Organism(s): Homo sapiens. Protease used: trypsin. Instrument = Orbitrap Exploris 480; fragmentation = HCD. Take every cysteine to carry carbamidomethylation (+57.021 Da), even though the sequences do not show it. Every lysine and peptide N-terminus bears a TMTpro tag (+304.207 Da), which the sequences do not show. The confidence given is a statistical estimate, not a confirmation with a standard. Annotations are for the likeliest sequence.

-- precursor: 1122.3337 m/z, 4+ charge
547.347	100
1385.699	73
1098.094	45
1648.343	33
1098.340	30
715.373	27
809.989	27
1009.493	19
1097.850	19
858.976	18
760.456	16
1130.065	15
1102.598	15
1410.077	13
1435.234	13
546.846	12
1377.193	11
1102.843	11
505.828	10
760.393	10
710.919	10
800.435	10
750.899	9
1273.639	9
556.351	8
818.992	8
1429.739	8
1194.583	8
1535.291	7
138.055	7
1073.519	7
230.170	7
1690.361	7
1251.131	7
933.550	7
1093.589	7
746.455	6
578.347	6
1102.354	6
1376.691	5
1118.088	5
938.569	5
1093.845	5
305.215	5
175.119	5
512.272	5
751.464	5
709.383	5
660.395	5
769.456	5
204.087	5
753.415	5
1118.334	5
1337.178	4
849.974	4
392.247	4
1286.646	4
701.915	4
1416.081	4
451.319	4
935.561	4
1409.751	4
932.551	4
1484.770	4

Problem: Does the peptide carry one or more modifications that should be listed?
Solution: Yes, list phosphorylation on T5.

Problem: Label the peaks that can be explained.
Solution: 175.119 -> y1+ +R; 760.393 -> y7+; 1273.639 -> y12+; 1429.739 -> y13+ +R; 715.373 -> y13++; 1009.493 -> y19++; 1073.519 -> y20++ +Q; 1130.065 -> y21++ +L; 1194.583 -> y22++ +E; 1251.131 -> y23++ +L; 1286.646 -> y24++ +A; 1337.178 -> y25++ +T; 1385.699 -> y26++ +P; 1435.234 -> y27++ +V; 1484.770 -> y28++ +V; 1535.291 -> y29++ +T; 1648.343 -> y31++ +PE; 392.247 -> b1+ +S; 578.347 -> b3+ +SV; 505.828 -> b4++ +K; 709.383 -> b7++ +T[+79.9663]PE; 858.976 -> b10++ +TVV; 1376.691 -> y26-H2O++; 1377.193 -> y26-NH3++; 547.347 -> b5-H3PO4++; 660.395 -> b7-H3PO4++; 710.919 -> b8-H3PO4++; 750.899 -> b8-H2O++; 760.456 -> b9-H3PO4++; 800.435 -> b9-H2O++; 809.989 -> b10-H3PO4++; 849.974 -> b10-H2O++; 1097.850 -> precursor-H3PO4++++; 1118.088 -> precursor-NH3++++; 512.272 -> int PTALE; 305.215 -> cleaved tag; 1098.094 -> precursor-H3PO4++++ iso1; 1098.340 -> precursor-H3PO4++++ iso2; 1118.334 -> precursor-NH3++++ iso1

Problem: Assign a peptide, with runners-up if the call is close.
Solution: SSVKT[+79.9663]PETVVPTALELQPSTSTDRPVTSEPTSQATR, 99%